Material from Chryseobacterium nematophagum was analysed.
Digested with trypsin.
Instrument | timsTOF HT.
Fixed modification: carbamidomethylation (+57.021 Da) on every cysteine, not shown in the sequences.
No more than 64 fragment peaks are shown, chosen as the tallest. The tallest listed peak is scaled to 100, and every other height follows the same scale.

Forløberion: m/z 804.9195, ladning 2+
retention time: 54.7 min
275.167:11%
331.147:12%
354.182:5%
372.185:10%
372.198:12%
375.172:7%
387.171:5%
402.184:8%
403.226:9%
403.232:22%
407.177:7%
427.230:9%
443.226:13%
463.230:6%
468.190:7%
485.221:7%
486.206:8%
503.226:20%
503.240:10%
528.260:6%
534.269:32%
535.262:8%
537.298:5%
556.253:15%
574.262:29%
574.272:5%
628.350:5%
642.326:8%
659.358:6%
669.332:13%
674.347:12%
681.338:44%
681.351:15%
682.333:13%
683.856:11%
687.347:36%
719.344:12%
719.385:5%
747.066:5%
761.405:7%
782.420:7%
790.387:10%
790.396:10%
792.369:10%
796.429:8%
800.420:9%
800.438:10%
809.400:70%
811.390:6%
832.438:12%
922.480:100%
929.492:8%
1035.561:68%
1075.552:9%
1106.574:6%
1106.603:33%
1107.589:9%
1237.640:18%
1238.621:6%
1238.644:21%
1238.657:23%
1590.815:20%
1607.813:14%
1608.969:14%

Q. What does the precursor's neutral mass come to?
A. It is 1607.824 Da, since (m/z − 1.00728) × 2 gives that value.

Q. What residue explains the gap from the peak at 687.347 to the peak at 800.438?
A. A residue mass of 113.084, that of leucine or isoleucine (L/I), matches the observed gap of 113.091.

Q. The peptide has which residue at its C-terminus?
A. Residue: lysine (K).

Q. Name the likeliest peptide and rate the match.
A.
1. ATAQMALLQFMQAGK [confident]

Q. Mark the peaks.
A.
mz,ion
275.167,y3
403.232,y4
534.269,y5
681.338,y6
809.400,y7
922.480,y8
1035.561,y9
1106.603,y10
1237.640,y11
372.185,b4
503.226,b5
574.262,b6
687.347,b7
800.438,b8
1075.552,b10
792.369,y7-NH3
354.182,b4-H2O
485.221,b5-H2O
486.206,b5-NH3
556.253,b6-H2O
669.332,b7-H2O
782.420,b8-H2O
1238.644,y11+i

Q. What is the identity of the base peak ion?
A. It is y8 at m/z 922.480: the last 8 residues (LQFMQAGK), charge 1+.